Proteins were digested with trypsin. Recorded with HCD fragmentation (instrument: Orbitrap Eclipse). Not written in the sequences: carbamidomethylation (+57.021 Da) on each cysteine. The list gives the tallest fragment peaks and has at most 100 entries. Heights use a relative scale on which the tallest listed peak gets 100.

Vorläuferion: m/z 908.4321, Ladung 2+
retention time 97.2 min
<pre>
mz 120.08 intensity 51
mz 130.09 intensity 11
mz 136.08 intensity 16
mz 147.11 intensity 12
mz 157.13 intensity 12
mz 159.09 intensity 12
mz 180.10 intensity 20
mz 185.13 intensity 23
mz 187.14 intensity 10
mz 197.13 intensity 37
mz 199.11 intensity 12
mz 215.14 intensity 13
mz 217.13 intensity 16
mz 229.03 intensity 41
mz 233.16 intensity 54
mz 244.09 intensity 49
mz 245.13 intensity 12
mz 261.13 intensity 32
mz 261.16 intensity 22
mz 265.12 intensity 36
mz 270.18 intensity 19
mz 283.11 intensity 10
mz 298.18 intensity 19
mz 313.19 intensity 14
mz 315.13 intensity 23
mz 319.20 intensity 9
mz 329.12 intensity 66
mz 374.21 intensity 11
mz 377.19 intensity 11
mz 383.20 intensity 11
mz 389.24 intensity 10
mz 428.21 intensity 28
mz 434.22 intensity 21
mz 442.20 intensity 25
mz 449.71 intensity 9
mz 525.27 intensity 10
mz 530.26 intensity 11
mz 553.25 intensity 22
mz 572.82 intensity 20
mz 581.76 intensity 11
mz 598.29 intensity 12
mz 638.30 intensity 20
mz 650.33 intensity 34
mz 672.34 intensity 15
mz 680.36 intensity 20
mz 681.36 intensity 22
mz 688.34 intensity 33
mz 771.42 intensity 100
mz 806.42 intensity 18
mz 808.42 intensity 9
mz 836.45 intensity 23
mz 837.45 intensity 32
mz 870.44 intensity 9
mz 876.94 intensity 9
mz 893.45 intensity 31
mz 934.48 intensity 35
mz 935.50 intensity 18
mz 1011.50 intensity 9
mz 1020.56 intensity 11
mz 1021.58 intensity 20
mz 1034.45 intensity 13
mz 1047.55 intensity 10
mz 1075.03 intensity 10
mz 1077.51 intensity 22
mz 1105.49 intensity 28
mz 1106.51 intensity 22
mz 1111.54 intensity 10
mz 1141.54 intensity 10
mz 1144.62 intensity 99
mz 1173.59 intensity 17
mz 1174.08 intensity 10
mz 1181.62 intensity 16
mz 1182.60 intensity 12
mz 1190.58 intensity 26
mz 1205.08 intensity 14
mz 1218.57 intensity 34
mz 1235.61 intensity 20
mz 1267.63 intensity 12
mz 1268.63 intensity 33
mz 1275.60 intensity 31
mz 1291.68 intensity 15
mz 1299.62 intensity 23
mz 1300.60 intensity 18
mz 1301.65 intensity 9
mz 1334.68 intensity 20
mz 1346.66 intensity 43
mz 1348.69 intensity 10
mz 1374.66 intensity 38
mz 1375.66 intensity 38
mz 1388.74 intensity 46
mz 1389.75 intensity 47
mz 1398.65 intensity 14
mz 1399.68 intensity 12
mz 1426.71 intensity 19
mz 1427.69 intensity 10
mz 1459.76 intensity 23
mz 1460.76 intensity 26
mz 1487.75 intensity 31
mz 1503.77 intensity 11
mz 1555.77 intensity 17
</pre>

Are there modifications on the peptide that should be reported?
Yes, record oxidation on M14.

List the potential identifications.
YGRPVDCWAIGVIM(+15.99)Y - 0.99

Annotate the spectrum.
- y2, 329.12
- y3, 442.20
- y5, 598.29
- b3, 377.19
- b6, 688.34
- b8, 1034.45
- b9, 1105.49
- b9^2, 553.25
- b10, 1218.57
- b11, 1275.60
- b11^2, 638.30
- b12, 1374.66
- b13, 1487.75
- y2-64, 265.12
- y12-64, 1375.66
- a10, 1190.58
- a13, 1459.76
- imm. Y, 136.08
- imm. W, 159.09
- a13 isotope, 1460.76

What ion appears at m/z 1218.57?
Peak at m/z 1218.57, assigned b10: the first 10 residues (YGRPVDCWAI), charge 1+.

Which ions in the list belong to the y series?
y2, y3 and y5.

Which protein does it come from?
CaM kinase-like vesicle-associated protein (CAMKV, Q8NCB2), residues 197 to 211.

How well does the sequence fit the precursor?
The theoretical m/z is 908.4315, which gives an error of +0.7 ppm.